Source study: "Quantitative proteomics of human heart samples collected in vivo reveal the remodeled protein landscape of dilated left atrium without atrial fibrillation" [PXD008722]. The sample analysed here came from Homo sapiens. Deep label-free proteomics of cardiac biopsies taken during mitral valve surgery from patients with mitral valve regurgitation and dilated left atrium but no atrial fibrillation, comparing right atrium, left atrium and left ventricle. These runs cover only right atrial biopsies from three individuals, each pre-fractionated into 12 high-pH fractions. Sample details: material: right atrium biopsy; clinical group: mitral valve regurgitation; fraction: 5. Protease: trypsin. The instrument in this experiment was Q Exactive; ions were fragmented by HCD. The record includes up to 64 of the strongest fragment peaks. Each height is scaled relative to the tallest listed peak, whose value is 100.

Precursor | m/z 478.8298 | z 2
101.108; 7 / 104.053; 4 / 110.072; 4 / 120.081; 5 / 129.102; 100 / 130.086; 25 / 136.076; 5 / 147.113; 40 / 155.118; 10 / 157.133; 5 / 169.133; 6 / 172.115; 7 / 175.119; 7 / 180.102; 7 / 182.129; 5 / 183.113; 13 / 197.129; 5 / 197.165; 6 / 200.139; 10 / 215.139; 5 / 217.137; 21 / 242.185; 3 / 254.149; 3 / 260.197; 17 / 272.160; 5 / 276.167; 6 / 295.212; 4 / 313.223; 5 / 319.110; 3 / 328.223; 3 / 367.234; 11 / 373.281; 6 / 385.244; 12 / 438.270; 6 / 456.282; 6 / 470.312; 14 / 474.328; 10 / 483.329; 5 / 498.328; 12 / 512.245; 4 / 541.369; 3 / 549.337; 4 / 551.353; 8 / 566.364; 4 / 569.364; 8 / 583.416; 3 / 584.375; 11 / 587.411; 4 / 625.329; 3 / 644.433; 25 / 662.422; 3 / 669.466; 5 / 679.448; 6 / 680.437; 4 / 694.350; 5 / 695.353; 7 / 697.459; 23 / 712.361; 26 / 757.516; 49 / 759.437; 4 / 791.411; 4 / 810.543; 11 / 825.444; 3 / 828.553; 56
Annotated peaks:
y1 +K: 147.113
y2 +I: 260.197
y3 +L: 373.281
y4 +T: 474.328
y5 +I: 587.411
y6 +G: 644.433
y7 +L: 757.516
y8 +A: 828.553
b2 +KA: 200.139
b3 +L: 313.223
b5 +GI: 483.329
b6 +T: 584.375
b7 +L: 697.459
b8 +I: 810.543
y1-H2O: 129.102
y1-NH3: 130.086
y2-H2O: 242.185
b2-H2O: 182.129
b2-NH3: 183.113
b3-H2O: 295.212
b6-H2O: 566.364
b7-H2O: 679.448
b7-NH3: 680.437
a1: 101.108
a7: 669.466
precursor-NH3++: 470.312
int IT-H2O: 197.129
int IT: 215.139
int GIT-H2O: 254.149
int GIT: 272.160
int ITL: 328.223
int LGIT: 385.244
Ranking:
#1 KALGITLIK - 99%
Modifications: none | Formula: C45H85N11O11 | Share of listed intensity explained: 70% | Bond coverage: 8 of 8 | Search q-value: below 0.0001 | Protein's organism: Homo sapiens | Precursor neutral mass: 955.645 Da | Residues the ladder does not order: none